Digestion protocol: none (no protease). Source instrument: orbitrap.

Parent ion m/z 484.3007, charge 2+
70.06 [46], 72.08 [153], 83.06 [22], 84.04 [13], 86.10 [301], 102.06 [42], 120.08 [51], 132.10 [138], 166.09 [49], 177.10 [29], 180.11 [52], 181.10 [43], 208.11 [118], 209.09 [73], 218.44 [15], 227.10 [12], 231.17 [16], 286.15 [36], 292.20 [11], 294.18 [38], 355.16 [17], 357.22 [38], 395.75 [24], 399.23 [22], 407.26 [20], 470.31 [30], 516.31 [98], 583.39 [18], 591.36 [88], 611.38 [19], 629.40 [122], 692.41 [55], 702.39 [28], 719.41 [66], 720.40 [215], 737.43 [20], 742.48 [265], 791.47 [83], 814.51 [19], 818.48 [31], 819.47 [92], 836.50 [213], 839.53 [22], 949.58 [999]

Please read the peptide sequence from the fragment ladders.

For the precursor at m/z 484.3007 in charge state 2+, the neutral mass is 966.587 Da.

y series (read from the C-terminus; start 19.018, water plus a proton):
y1 132.10: +113.08 = L/I
y2 231.17: +99.07 = V
y4 516.31: +285.14 = possibly E + R, or V + W (order not shown)
y5 629.40: +113.09 = L/I
y6 742.48: +113.08 = L/I
y7 839.53: +97.05 = P
MH+ exceeds the last y ion by 128.06, corresponding to Q

b series (read from the N-terminus; start 1.007, a proton):
b? 737.43: +736.42 = an unread stretch
b? 836.50: +99.07 = V
From the last b ion to the whole peptide (MH+ - H2O): 113.08 = L/I

What the steps support is QPLL[gap 285.14]VL; they leave the rest open. Any L could be I.

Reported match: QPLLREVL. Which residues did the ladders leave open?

285.14 Da is RE, whose residues add up to 285.144.
Its calculated mass is 966.586 Da, and the precursor gives 966.587.

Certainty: very strong
What each peak is:
132.10 y1
231.17 y2
516.31 y4
629.40 y5
742.48 y6
839.53 y7
737.43 b6
836.50 b7
611.38 y5-H2O
208.11 b2-H2O
209.09 b2-NH3
591.36 b5-NH3
719.41 b6-H2O
720.40 b6-NH3
818.48 b7-H2O
819.47 b7-NH3
286.15 internal-RE
399.23 internal-LRE
70.06 imm. P
72.08 imm. V
84.04 imm. E-H2O
86.10 imm. L/I
102.06 imm. E